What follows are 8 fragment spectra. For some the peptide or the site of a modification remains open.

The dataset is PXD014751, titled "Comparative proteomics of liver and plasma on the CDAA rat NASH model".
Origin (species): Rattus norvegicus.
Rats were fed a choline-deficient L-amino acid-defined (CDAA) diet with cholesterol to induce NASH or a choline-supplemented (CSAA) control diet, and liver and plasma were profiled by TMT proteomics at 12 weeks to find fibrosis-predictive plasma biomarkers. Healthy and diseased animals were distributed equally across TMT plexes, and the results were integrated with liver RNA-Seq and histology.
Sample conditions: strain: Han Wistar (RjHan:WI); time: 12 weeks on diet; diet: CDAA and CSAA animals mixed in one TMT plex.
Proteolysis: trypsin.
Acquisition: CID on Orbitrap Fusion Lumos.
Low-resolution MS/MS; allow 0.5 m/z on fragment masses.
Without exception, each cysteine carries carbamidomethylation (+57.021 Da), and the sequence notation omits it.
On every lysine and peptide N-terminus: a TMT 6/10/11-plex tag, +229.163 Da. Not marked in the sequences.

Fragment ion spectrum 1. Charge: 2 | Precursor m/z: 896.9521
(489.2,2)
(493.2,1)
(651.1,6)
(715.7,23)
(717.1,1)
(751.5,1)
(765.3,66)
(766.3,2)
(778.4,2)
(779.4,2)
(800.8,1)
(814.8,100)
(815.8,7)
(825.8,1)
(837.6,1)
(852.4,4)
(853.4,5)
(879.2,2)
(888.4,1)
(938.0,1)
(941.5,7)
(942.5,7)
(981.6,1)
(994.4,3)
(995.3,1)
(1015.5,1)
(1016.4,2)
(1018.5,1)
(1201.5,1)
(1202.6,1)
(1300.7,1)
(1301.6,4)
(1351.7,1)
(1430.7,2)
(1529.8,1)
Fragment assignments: 778.4 = b5 | 852.4 = y7 | 941.5 = b6 | 1300.7 = b9
Rank 1: GQESFYPYVEVVF
Probability correct: 0.85

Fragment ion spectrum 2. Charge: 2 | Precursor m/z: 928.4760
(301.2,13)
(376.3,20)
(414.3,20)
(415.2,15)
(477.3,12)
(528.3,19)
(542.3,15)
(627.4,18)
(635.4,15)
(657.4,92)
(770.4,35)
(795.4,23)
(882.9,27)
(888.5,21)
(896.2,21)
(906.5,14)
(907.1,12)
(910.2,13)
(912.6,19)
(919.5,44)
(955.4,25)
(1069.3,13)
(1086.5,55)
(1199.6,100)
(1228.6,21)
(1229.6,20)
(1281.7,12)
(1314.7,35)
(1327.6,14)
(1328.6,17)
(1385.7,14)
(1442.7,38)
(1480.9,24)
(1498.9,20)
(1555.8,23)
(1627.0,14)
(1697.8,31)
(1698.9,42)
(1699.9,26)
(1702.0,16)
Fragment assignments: 301.2 = b1 | 376.3 = y1 | 414.3 = b2 | 477.3 = y2 | 542.3 = b4 | 635.4 = y4 | 657.4 = b5 | 770.4 = b6 | 795.4 = y5 | 919.5 = prec-H2O^2 | 1086.5 = y7 | 1199.6 = y8 | 1314.7 = y9 | 1385.7 = y10 | 1442.7 = y11 | 1555.8 = y12
Rank 1: ALGADICMCSATK
Probability correct: 0.99

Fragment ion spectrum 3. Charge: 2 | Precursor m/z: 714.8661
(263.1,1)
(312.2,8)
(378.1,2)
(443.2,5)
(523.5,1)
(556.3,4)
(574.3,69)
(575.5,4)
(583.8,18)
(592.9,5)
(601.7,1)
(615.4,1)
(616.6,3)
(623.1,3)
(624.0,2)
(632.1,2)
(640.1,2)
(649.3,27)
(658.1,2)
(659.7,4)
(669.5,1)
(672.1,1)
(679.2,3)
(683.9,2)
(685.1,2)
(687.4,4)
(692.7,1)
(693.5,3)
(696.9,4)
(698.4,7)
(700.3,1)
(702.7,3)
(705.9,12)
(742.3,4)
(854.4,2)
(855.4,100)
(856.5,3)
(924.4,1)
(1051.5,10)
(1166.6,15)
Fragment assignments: 263.1 = y2 | 378.1 = y3 | 556.3 = y5-H2O | 574.3 = y5 | 687.4 = y6 | 705.9 = prec-H2O^2 | 742.3 = b4 | 855.4 = b5 | 856.5 = b5 M+1 | 1051.5 = b7 | 1166.6 = b8
Rank 1: YGYEIPVDML
Probability correct: 0.85

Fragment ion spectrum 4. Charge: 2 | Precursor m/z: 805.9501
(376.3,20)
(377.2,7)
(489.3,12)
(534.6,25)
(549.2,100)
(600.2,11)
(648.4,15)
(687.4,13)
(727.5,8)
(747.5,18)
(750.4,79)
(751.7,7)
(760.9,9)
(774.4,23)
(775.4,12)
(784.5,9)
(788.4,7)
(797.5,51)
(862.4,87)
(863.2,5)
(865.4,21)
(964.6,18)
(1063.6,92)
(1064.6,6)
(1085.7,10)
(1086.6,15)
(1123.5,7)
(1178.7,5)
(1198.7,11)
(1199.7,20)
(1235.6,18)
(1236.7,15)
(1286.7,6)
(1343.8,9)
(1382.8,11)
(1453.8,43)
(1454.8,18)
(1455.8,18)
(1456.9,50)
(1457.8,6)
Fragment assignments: 687.4 = b4 | 774.4 = b5 | 775.4 = b5 M+1 | 1085.7 = b8 | 1198.7 = b9 | 1455.8 = b12
Rank 1: DQTLSPTIISGLH
Probability correct: 0.40

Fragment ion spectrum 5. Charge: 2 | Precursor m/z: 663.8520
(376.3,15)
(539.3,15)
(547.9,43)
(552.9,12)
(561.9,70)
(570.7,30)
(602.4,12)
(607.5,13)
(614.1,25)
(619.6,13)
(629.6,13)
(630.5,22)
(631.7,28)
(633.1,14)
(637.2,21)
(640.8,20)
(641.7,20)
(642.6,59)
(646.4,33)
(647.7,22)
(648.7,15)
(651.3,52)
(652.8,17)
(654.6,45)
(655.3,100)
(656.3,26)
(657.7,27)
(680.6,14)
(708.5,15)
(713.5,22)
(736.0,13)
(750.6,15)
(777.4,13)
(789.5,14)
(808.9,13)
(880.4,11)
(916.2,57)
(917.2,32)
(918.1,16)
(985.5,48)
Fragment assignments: none
Rank 1: no reliable match

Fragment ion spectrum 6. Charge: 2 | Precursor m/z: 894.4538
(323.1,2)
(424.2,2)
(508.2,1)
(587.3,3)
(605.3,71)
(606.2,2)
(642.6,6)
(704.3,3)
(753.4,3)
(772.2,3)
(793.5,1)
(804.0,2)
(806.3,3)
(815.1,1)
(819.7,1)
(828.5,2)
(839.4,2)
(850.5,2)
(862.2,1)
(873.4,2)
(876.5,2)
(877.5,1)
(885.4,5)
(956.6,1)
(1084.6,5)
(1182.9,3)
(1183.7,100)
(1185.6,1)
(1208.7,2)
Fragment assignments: 587.3 = y6-H2O | 605.3 = y6 | 606.2 = y6 M+1 | 704.3 = y7 | 793.5 = b5 | 885.4 = prec-H2O^2 | 1084.6 = b7 | 1183.7 = b8
Rank 1: LYTEGYQVPPGATY
Probability correct: 0.90

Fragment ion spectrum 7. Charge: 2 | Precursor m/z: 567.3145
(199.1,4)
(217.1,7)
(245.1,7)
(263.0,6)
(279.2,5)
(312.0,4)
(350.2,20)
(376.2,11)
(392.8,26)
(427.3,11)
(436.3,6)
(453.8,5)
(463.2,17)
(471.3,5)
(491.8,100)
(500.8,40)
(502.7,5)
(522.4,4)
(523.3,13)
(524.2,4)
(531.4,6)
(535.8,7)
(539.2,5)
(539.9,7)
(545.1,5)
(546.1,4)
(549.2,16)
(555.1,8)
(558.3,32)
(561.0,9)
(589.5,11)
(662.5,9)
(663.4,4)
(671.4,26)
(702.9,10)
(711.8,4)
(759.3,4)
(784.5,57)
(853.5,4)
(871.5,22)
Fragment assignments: 263.0 = y2 | 350.2 = y3 | 463.2 = y4 | 471.3 = b2 | 671.4 = b4 | 784.5 = b5 | 853.5 = b6-H2O | 871.5 = b6
Rank 1: IQSILSED
Probability correct: 0.99

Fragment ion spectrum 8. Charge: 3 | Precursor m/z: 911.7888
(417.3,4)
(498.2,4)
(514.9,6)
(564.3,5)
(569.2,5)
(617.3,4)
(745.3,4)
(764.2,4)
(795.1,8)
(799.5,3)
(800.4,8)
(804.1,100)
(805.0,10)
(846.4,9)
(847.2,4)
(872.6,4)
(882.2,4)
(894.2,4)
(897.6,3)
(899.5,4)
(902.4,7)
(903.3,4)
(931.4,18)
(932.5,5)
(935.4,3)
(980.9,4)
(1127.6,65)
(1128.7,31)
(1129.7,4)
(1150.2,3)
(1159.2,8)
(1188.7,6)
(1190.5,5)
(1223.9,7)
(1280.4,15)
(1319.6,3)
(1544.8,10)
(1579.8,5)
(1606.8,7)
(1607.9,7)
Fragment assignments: 417.3 = y3 | 564.3 = b9^2 | 617.3 = y5 | 745.3 = y6 | 795.1 = y14-H2O^2 | 800.4 = b6 | 804.1 = y14^2 | 846.4 = y7 | 931.4 = b7 | 932.5 = b7 M+1 | 935.4 = b16-H2O^2 | 1127.6 = b9 | 1128.7 = b9 M+1 | 1150.2 = b20-H2O^2 | 1159.2 = b20^2 | 1188.7 = y10 | 1280.4 = b22^2 | 1606.8 = y14 | 1607.9 = y14 M+1
Rank 1: SGPTLDMPVPSSFNDITQEAELR
Probability correct: 0.90